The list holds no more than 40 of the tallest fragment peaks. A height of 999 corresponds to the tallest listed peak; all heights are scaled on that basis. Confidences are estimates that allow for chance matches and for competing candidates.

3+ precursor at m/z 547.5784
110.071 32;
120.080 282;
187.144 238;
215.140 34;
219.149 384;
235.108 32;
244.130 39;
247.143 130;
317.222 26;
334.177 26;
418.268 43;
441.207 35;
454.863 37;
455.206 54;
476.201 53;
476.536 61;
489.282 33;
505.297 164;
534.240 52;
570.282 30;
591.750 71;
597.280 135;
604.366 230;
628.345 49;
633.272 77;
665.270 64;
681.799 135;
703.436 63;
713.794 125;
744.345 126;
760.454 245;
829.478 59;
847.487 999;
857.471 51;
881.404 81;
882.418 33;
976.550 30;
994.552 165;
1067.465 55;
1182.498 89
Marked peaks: y4 = 597.280 | y5 = 744.345 | y6 = 881.404 | y6^2 = 441.207 | y8 = 1067.465 | y8^2 = 534.240 | y9 = 1182.498 | y9^2 = 591.750 | y10^2 = 665.270 | y11^2 = 713.794 | y11^3 = 476.201 | b2 = 215.140 | y10-CH4SO^2 = 633.272 | y11-CH4SO^2 = 681.799 | a2 = 187.144 | H immonium = 110.071 | F immonium = 120.080 | y11^3+i = 476.536
Candidate sequences:
1. TIPM(ox)DGEHFC(pam)FTR [favoured, 70%]
Measured neutral mass: 1639.713 Da

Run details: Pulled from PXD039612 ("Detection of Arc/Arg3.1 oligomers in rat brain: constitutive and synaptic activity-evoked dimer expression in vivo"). Species: Rattus norvegicus. The protein sample was treated with trypsin for digestion. The peptide ions were fragmented by HCD; the mass spectrometer was Orbitrap Exploris 480.